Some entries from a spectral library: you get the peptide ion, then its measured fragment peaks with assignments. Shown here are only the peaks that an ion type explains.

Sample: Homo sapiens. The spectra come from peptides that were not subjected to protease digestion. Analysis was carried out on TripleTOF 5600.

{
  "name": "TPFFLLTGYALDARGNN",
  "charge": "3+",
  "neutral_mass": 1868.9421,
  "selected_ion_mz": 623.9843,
  "peaks": [[136.075, 29, "imm. Y"], [392.196, 18, "int PFF"], [460.227, 18, "y(4)"], [531.270, 55, "y(5)"], [606.325, 55, "b(5)"], [629.263, 36, "y(6)-NH3"], [646.293, 100, "y(6)"], [719.402, 21, "b(6)"], [759.376, 64, "y(7)"], [830.430, 43, "y(8)"], [877.476, 38, "b(8)"], [1012.541, 17, "a(9)"], [1040.512, 17, "b(9)"], [1093.594, 17, "b(10)-H2O"], [1111.607, 35, "b(10)"], [1151.548, 17, "y(11)"]]
}
Estimated probability: 0.90